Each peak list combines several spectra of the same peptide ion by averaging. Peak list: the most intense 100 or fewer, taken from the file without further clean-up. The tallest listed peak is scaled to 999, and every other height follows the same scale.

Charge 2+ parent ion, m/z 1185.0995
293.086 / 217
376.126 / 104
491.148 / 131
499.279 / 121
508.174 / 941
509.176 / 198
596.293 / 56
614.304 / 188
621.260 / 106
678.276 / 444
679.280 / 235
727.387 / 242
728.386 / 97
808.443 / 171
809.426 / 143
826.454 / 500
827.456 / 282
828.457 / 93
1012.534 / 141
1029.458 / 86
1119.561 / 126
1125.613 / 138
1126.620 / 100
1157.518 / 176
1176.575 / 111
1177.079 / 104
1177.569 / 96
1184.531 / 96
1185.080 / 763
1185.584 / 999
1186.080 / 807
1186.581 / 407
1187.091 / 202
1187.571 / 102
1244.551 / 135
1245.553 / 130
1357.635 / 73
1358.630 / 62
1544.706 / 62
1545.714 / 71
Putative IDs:
- SLNLADLVWLSGAHTIGISQC[Carbamidomethyl]N [0.99]
Molecular formula: C103H165N29O33S; Matched intensity: 93%; Bond coverage: 12 of 21; Order taken from the database: S1-A5, G12-A13, H14-I16, S19-Q20, C21-N22
Peak annotations: 1185.584 is precursor(2+) 13C; 508.174 is y4; 1186.080 is precursor(2+) 13C2; 1185.080 is precursor(2+); 826.454 is b8; 678.276 is y6; 1186.581 is precursor(2+) 13C3; 827.456 is b8 13C; 727.387 is b7; 679.280 is y6 13C; 293.086 is y2; 509.176 is y4 13C; 614.304 is b6; 1157.518 is y11; 808.443 is b8-18; 809.426 is b8-17; 1012.534 is b9; 1125.613 is b10; 1244.551 is y12; 491.148 is y4-17; 1245.553 is y12 13C; 499.279 is b5; 1176.575 is precursor-17(2+); 621.260 is y5; 376.126 is int SQC[Carbamidomethyl]; 1177.079 is precursor-17(2+) 13C; 1126.620 is b10 13C; 728.386 is b7 13C; 1177.569 is precursor-17(2+) 13C2; 828.457 is b8 13C2; 1029.458 is y9; 1357.635 is y13; 1358.630 is y13 13C; 596.293 is b6-18

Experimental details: Material from Zea mays was analysed. Precursors were fragmented using CID.